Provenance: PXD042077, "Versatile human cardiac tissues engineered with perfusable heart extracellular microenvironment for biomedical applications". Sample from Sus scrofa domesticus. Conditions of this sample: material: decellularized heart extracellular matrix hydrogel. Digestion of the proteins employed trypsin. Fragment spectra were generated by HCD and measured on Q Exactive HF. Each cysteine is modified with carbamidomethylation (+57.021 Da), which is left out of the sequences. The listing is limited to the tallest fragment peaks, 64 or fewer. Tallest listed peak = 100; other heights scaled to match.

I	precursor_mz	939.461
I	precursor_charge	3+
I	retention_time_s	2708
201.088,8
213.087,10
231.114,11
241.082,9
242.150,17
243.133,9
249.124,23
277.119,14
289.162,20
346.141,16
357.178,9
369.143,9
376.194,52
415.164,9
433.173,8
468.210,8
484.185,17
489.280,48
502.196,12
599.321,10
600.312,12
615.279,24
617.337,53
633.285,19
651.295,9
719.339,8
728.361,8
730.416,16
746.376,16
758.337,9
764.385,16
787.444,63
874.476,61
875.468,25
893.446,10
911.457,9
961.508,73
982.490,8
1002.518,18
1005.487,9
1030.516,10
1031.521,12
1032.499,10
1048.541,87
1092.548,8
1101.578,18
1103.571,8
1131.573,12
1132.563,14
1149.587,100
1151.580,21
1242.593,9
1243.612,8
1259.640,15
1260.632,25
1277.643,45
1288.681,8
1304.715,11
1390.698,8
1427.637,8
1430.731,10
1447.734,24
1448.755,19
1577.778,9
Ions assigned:
mz,ion
289.162,y2
376.194,y3
489.280,y4
617.337,y5
730.416,y6
787.444,y7
874.476,y8
961.508,y9
1048.541,y10
1149.587,y11
1277.643,y12
277.119,b2
651.295,b6
764.385,b7
911.457,b8
982.490,b9
599.321,y5-H2O
600.312,y5-NH3
1031.521,y10-NH3
1131.573,y11-H2O
1132.563,y11-NH3
1259.640,y12-H2O
1430.731,y14-NH3
346.141,b3-H2O
433.173,b4-H2O
633.285,b6-H2O
746.376,b7-H2O
893.446,b8-H2O
249.124,a2
201.088,AE internal
242.150,LQ internal
Best hit: EFSSSLLFAEEEGLQTSSSGLQLSNR
Confidence: secure
Modified residues: none | Bond coverage: 16 of 25 | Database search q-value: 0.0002 | Order taken from the database: E1-F2, S3-L6, E10-L14, N25-R26